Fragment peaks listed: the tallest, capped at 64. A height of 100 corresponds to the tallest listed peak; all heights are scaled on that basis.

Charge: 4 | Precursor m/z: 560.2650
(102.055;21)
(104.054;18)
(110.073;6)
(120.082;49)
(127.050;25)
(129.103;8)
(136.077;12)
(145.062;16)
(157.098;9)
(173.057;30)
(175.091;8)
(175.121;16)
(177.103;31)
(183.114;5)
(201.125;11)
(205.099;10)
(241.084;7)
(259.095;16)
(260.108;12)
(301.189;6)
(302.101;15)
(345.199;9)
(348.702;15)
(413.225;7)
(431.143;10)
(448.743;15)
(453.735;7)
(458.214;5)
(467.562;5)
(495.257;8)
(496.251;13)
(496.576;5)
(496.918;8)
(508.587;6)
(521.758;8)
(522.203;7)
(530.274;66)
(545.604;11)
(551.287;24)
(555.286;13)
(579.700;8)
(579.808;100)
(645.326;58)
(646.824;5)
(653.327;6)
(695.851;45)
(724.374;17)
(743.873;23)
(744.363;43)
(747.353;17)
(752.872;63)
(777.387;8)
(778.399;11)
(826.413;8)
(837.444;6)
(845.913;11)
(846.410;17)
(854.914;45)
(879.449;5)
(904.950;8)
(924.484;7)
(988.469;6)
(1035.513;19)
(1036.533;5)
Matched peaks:
175.12  y1
348.70  y5++
413.23  y6++
448.74  y7++
530.27  y8++
579.81  y9++
645.33  y10++
695.85  y11++
752.87  y12++
826.41  y13++
854.91  y14++
173.06  b2
302.10  b3
431.14  b4
879.45  y7-NH3
521.76  y8-NH3++
743.87  y12-H2O++
744.36  y12-NH3++
845.91  y14-H2O++
846.41  y14-NH3++
145.06  a2
129.10  int(VG-CO)
157.10  int(VG)
177.10  int(GF-CO)
205.10  int(GF)
241.08  int(EE-H2O)
259.10  int(EE)
102.06  immonium E
104.05  immonium M
110.07  immonium H
120.08  immonium F
136.08  immonium Y
Likeliest peptide: GDEEVGFNTMVYAEHEVRR
Match probability: 99%
Modifications: none
Molecular formula: C95H144N28O33S
Theoretical neutral mass: 2237.0171 Da
Source protein: 3-isopropylmalate dehydrogenase (leuB, A0A4P6HS71)
Location: 153-171
Precursor neutral mass: 2237.031 Da
Stretches of unproven order: G1-D2, H15-R18

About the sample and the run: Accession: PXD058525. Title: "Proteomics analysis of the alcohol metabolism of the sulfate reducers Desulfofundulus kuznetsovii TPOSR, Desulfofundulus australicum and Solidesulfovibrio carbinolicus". Enzyme: trypsin. Instrument = Orbitrap Exploris 480; fragmentation = HCD.